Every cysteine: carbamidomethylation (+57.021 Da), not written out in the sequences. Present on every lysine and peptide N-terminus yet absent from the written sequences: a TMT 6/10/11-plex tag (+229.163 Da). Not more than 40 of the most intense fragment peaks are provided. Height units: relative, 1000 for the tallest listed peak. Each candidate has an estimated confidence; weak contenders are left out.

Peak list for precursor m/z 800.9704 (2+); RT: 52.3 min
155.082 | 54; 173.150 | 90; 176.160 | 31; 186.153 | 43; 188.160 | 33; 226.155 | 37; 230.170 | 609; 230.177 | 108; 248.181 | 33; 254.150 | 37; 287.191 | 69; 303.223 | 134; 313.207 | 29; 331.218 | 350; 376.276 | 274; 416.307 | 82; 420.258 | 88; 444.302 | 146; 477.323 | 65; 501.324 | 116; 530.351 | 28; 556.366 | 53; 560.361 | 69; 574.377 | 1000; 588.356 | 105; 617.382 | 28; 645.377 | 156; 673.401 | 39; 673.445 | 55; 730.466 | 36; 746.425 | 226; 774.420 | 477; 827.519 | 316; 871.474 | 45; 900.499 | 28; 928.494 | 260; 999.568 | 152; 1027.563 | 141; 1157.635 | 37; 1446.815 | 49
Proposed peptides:
  TIGSGEPGVPTK [0.99]
Molecular formula: C65[13C]8H123N15[15N]2O22
Theoretical neutral mass: 1599.9238 Da
Precursor error: +1.5 ppm
Explained intensity: 88%
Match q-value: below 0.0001
Protein match: RNA-binding protein 26 (RBM26, Q5T8P6)
Residues: 493-504
Residues the ladder does not order: none
Fragment ions:
155.082 | 54 (PG internal); 173.150 | 90 (?); 176.160 | 31 (?); 186.153 | 43 (?); 188.160 | 33 (?); 226.155 | 37 (?); 230.170 | 609 (intact tag); 230.177 | 108 (?); 248.181 | 33 (?); 254.150 | 37 (PGV internal); 287.191 | 69 (?); 303.223 | 134 (a1); 313.207 | 29 (?); 331.218 | 350 (b1); 376.276 | 274 (y1); 416.307 | 82 (a2); 420.258 | 88 (?); 444.302 | 146 (b2); 477.323 | 65 (y2); 501.324 | 116 (b3); 530.351 | 28 (?); 556.366 | 53 (y3-H2O); 560.361 | 69 (a4); 574.377 | 1000 (y3); 588.356 | 105 (b4); 617.382 | 28 (a5); 645.377 | 156 (b5); 673.401 | 39 (?); 673.445 | 55 (y4); 730.466 | 36 (y5); 746.425 | 226 (a6); 774.420 | 477 (b6); 827.519 | 316 (y6); 871.474 | 45 (b7); 900.499 | 28 (a8); 928.494 | 260 (b8); 999.568 | 152 (a9); 1027.563 | 141 (b9); 1157.635 | 37 (y10); 1446.815 | 49 (?)

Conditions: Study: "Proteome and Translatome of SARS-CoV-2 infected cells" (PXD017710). Taxonomy: Homo sapiens. Sample conditions: run type: fraction series; material: cells; fraction: 4. The digesting enzyme was trypsin. Instrument: Q Exactive HF, HCD.